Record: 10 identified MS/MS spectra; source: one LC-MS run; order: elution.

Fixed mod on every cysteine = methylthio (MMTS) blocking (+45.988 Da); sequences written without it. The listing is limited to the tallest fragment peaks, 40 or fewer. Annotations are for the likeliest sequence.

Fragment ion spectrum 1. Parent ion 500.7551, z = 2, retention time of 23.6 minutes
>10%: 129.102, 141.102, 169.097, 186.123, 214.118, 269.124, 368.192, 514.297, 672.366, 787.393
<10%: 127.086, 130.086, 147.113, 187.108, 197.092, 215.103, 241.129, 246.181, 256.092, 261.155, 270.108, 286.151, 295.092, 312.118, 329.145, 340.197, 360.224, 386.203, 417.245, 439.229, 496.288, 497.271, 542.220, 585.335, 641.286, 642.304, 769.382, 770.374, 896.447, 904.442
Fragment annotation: y1-H2O = 129.10 | y1-NH3 = 130.09 | int(AP-CO) = 141.10 | y1 = 147.11 | int(AP) = 169.10 | a2 = 186.12 | int(VD-CO) = 187.11 | b2-NH3 = 197.09 | b2 = 214.12 | int(VD) = 215.10 | y2 = 246.18 | int(PGN) = 269.12 | b3-NH3 = 312.12 | b3 = 329.15 | y3 = 360.22 | int(PGNV) = 368.19 | y4 = 417.25 | y5-NH3 = 497.27 | y5 = 514.30 | y6 = 585.34 | b7 = 641.29 | y7 = 672.37 | y8-H2O = 769.38 | y8-NH3 = 770.37 | y8 = 787.39
Top candidate: NVDSAPGNVK
Estimated confidence: near certain, 99%
Molecular formula: C41H69N13O16; Observed mass: 999.496 Da

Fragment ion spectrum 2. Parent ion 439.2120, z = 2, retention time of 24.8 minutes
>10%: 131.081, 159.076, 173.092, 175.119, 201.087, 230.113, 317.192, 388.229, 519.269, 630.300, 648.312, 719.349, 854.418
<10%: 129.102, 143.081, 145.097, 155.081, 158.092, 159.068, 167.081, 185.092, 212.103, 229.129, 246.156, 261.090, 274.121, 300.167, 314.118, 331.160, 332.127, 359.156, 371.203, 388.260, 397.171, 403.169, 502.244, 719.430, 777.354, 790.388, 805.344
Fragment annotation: a2 = 131.08 | int(AA) = 143.08 | y1-NH3 = 158.09 | b2 = 159.08 | int(AE-CO) = 173.09 | y1 = 175.12 | int(AE) = 201.09 | b3-H2O = 212.10 | y2-NH3 = 229.13 | b3 = 230.11 | y2 = 246.16 | int(EM) = 261.09 | int(MAA) = 274.12 | y3-NH3 = 300.17 | int(AEM-H2O) = 314.12 | y3 = 317.19 | a4 = 331.16 | int(AEM) = 332.13 | b4 = 359.16 | y4-NH3 = 371.20 | y4 = 388.23 | y5-NH3 = 502.24 | y5 = 519.27 | y6-H2O = 630.30 | y6 = 648.31 | y7 = 719.35 | y8 = 790.39
Top candidate: SAAEMAAAR
Estimated confidence: near certain, 99%
Molecular formula: C34H60N12O13S; Observed mass: 876.409 Da

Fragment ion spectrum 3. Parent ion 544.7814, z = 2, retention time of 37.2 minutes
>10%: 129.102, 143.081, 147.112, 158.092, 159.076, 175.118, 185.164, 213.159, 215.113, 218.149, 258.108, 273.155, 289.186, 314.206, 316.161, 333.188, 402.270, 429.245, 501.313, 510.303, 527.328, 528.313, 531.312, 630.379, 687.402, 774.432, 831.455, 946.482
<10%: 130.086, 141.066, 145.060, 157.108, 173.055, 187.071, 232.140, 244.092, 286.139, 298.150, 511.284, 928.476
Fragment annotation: y1-H2O = 129.10 | y1-NH3 = 130.09 | b2 = 143.08 | int(GS) = 145.06 | y1 = 147.11 | int(AD-CO) = 159.08 | int(DG) = 173.06 | int(AD) = 187.07 | y2 = 218.15 | int(ADG) = 244.09 | b3 = 258.11 | int(GVE) = 286.14 | y3 = 289.19 | y4 = 402.27 | y5 = 531.31 | y6 = 630.38 | y7 = 687.40 | y8 = 774.43 | y9 = 831.46 | y10-H2O = 928.48 | y10 = 946.48
Top candidate: AADGSGVELAAK
Estimated confidence: near certain, 99%
Molecular formula: C45H77N13O18; Observed mass: 1087.548 Da

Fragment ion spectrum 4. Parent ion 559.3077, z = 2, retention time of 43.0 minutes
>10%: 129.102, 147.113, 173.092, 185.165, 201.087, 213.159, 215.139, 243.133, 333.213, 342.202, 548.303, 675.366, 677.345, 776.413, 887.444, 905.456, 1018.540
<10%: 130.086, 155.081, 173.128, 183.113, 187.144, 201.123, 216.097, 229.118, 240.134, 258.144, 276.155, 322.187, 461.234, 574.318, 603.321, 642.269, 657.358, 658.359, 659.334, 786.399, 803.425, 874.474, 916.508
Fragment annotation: y1-H2O = 129.10 | y1-NH3 = 130.09 | y1 = 147.11 | a2 = 185.17 | int(EV-CO) = 201.12 | b2 = 213.16 | int(LE-CO) = 215.14 | int(SQ) = 216.10 | int(EV) = 229.12 | int(LE) = 243.13 | y3 = 333.21 | b3 = 342.20 | y5 = 548.30 | y6-H2O = 659.33 | y6 = 677.35 | y7 = 776.41 | y8-H2O = 887.44 | y8 = 905.46 | y9 = 1018.54
Top candidate: VLEVESQSVK
Estimated confidence: near certain, 99%
Molecular formula: C48H84N12O18; Source protein: peptidylprolyl isomerase (AXG93_2490s1560, A0A176W7I9); Observed mass: 1116.601 Da

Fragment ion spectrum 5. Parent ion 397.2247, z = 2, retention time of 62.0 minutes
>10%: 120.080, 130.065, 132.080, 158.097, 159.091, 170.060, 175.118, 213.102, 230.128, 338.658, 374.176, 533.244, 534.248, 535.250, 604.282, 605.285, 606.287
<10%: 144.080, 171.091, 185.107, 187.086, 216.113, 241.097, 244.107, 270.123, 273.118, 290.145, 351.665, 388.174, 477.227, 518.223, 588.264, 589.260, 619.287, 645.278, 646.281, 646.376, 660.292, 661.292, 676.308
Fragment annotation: imm F = 120.08 | b2-H2O = 187.09 | b5 = 534.25 | y6 = 646.38
Top candidate: FGEISLK
Estimated confidence: very likely, 85%
Molecular formula: C37H60N8O11; Observed mass: 792.435 Da

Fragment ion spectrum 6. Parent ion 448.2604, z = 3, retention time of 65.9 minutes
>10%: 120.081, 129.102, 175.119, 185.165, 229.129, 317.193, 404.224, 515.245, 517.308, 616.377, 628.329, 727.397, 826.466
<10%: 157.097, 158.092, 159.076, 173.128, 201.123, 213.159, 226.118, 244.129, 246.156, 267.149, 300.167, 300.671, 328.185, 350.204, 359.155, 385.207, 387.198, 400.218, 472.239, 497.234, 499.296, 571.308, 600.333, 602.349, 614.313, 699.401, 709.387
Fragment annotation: a2 = 129.10 | b2 = 157.10 | y1-NH3 = 158.09 | int(SA) = 159.08 | int(LS-CO) = 173.13 | y1 = 175.12 | int(LV-CO) = 185.17 | int(LS) = 201.12 | int(LV) = 213.16 | y2-NH3 = 229.13 | a3 = 244.13 | y2 = 246.16 | y3-NH3 = 300.17 | y3 = 317.19 | int(DLV) = 328.19 | int(DKD) = 359.16 | y4-NH3 = 387.20 | b4 = 400.22 | y4 = 404.22 | int(DKDL) = 472.24 | b5-H2O = 497.23 | y5-H2O = 499.30 | b5 = 515.25 | y5 = 517.31 | a6 = 600.33 | y6 = 616.38 | b6 = 628.33 | a7 = 699.40 | b7-H2O = 709.39 | b7 = 727.40 | b8 = 826.47
Top candidate: GVDKDLVVLSAAR
Estimated confidence: near certain, 99%
Molecular formula: C58H103N17O19; Source protein: Plasma membrane ATPase (AXG93_3856s1110, A0A176VXJ0); Observed mass: 1341.759 Da

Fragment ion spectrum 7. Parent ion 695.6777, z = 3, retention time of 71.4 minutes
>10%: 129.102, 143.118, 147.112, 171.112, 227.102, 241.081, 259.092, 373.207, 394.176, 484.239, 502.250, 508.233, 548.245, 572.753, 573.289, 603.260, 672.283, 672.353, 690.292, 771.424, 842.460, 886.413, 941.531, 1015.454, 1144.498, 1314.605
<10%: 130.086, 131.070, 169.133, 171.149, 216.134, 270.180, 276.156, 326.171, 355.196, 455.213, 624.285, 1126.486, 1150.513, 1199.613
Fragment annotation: y1-H2O = 129.10 | y1-NH3 = 130.09 | int(VA-CO) = 143.12 | y1 = 147.11 | int(VA) = 171.11 | b2 = 216.13 | int(EP) = 227.10 | int(EE-H2O) = 241.08 | int(EE) = 259.09 | int(VAV) = 270.18 | y2 = 276.16 | int(PVE) = 326.17 | y3-H2O = 355.20 | y3 = 373.21 | b7 2+ = 394.18 | int(PVEE) = 455.21 | y4-H2O = 484.24 | y4 = 502.25 | b9 2+ = 508.23 | b10 2+ = 572.75 | y5 = 573.29 | b5 = 603.26 | b6-H2O = 672.28 | y6 = 672.35 | b6 = 690.29 | y7 = 771.42 | y8 = 842.46 | b8 = 886.41 | y9 = 941.53 | b9 = 1015.45 | b10-H2O = 1126.49 | b10 = 1144.50 | y11 = 1199.61 | b12 = 1314.61
Top candidate: SKEEESPVEEVAVVAEPEK
Estimated confidence: near certain, 99%
Molecular formula: C89H145N21O36; Source protein: Nop domain-containing protein (AXG93_3105s1200, A0A176WKQ4); Observed mass: 2084.011 Da

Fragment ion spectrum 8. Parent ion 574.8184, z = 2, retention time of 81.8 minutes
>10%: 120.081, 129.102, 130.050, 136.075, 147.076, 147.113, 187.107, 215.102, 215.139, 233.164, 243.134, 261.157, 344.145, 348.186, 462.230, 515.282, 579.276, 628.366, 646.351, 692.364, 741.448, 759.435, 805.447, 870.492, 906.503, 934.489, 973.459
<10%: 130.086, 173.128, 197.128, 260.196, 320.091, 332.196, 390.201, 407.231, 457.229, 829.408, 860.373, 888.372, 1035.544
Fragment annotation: imm F = 120.08 | y1-H2O = 129.10 | y1-NH3 = 130.09 | y1 = 147.11 | a2 = 215.14 | b2 = 243.13 | y2 = 261.16 | int(FLA) = 332.20 | y3 = 348.19 | b3 = 390.20 | y4 = 462.23 | y6 = 646.35 | y7 = 759.44 | y8 = 906.50 | y9 = 1035.54
Top candidate: LEFLALNSNK
Estimated confidence: near certain, 99%
Molecular formula: C52H85N13O16; Source protein: non-specific serine/threonine protein kinase (AXG93_1626s1030, A0A176WAC8); Observed mass: 1147.622 Da
Likely also present: DVEILGDM(ox)LK, charge 2, m/z 574.80; its peaks: b2 = 215.10 | y2 = 260.20 | b3 = 344.15 | y3 = 407.23 | b4 = 457.23 | y5 = 579.28 | y6 = 692.36 | y7 = 805.45 | y8 = 934.49

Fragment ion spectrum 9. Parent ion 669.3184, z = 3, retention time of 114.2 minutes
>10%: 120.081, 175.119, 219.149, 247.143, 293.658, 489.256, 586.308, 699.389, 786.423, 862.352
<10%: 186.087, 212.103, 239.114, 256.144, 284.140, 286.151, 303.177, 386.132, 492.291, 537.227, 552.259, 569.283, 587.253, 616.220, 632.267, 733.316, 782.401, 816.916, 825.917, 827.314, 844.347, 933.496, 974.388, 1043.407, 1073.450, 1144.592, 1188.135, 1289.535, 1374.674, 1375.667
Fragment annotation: imm F = 120.08 | y1 = 175.12 | int(PN) = 212.10 | a2 = 219.15 | int(HT) = 239.11 | b2 = 247.14 | int(PW-CO) = 256.14 | int(PW) = 284.14 | y2-NH3 = 286.15 | y4 2+ = 293.66 | y2 = 303.18 | int(CVH) = 386.13 | y3 = 489.26 | b9 2+ = 537.23 | y4-NH3 = 569.28 | y4 = 586.31 | b5 = 632.27 | y5 = 699.39 | b6 = 733.32 | y6 = 786.42 | b7-H2O = 844.35 | b7 = 862.35 | y7 = 933.50 | b9 = 1073.45 | y9 = 1144.59 | b11-H2O = 1289.54 | y11 = 1374.67 | y11 M+1 = 1375.67
Top candidate: VFCVHTEPNFSLPWQR
Estimated confidence: near certain, 99%
Molecular formula: C92H132N24O23S2; Observed mass: 2004.933 Da

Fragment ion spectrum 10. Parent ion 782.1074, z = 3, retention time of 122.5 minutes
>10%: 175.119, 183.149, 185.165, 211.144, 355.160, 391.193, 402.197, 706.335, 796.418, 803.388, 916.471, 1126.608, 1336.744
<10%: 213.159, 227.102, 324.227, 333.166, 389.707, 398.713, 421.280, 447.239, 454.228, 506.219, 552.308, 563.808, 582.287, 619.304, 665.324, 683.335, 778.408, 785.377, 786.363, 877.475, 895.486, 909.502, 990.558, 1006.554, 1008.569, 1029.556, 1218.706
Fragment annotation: y1 = 175.12 | int(LP-CO) = 183.15 | a2 = 185.17 | int(LP) = 211.14 | b2 = 213.16 | int(PE) = 227.10 | int(LPL) = 324.23 | int(PEQ) = 355.16 | y3 = 391.19 | y7 2+ = 402.20 | int(LPLP) = 421.28 | int(VPEQ) = 454.23 | y4 = 506.22 | y10 2+ = 563.81 | int(PEQVQ) = 582.29 | y5 = 619.30 | int(PEQVQT) = 683.34 | y6 = 706.34 | y7-H2O = 785.38 | y7-NH3 = 786.36 | y7 = 803.39 | b8-H2O = 877.48 | b8 = 895.49 | y8 = 916.47 | b9-H2O = 990.56 | b9 = 1008.57 | y9 = 1029.56 | y10 = 1126.61 | b11 = 1218.71 | y12 = 1336.74
Top candidate: LVPEQVQTLPLPLLPSLDTDR
Estimated confidence: near certain, 99%
Molecular formula: C106H178N26O33; Source protein: C2 domain-containing protein (AXG93_3810s1000, A0A176VE83); Observed mass: 2343.300 Da

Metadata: Sampled organism(s): Marchantia polymorpha. Digestion enzyme: trypsin. Precursors were fragmented using HCD; instrument: Orbitrap Exploris 480.